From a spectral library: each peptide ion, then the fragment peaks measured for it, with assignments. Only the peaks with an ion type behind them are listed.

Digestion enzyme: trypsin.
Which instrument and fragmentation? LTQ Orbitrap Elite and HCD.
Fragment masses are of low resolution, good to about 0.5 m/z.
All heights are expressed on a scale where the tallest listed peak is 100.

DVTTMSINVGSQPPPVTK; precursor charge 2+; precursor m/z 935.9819
> 215.1;11 b2
> 248.3;9 y2
> 399.2;18 b4-H2O
> 400.2;6 b4-H2O M+1
> 426.3;6 y4-H2O
> 530.1;7 b5-H2O
> 541.2;29 y5
> 617.4;15 b6-H2O
> 638.4;100 y6
> 749.5;6 y7-NH3
> 910.6;42 y9
> 911.6;7 y9 M+1
> 1123.6;17 y11
> 1323.9;18 y13
Match probability: 99%

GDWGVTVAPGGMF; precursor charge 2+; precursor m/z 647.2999
> 120.1;28 imm F
> 159.1;28 imm W
> 166.1;29 y1
> 416.2;22 b4
> 417.2;8 b4 M+1
> 487.2;17 a5
> 508.3;100 y5
> 509.3;20 y5 M+1
> 515.2;22 b5
> 579.3;73 y6
> 580.3;22 y6 M+1
> 598.3;20 b6-H2O
> 616.4;8 b6
> 697.4;23 b7-H2O
> 698.3;7 b7-H2O M+1
> 715.5;7 b7
> 980.5;7 b11-NH3
Match probability: 99%

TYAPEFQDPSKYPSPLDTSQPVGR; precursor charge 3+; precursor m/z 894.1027
> 237.2;34 a2
> 265.1;36 b2
> 336.2;13 b3
> 428.2;13 y4
> 535.4;27 y10 2+
> 556.4;6 y5
> 627.5;13 y12 2+
> 709.2;14 b6 or y13 2+
> 744.3;14 y7
> 782.7;51 y21 3+
> 806.4;37 b14 2+
> 859.5;14 y8
> 860.5;7 y8 M+1
> 865.2;36 y16 2+
> 922.7;10 y17 2+
> 986.6;14 y18 2+
> 1060.2;22 y19 2+
> 1069.6;18 y10
> 1070.7;11 y10 M+1
> 1124.6;9 y20 2+
> 1156.6;8 y11
> 1173.4;100 y21 2+
> 1208.9;40 y22 2+
> 1253.7;24 y12 or b23 2+
Match probability: 99%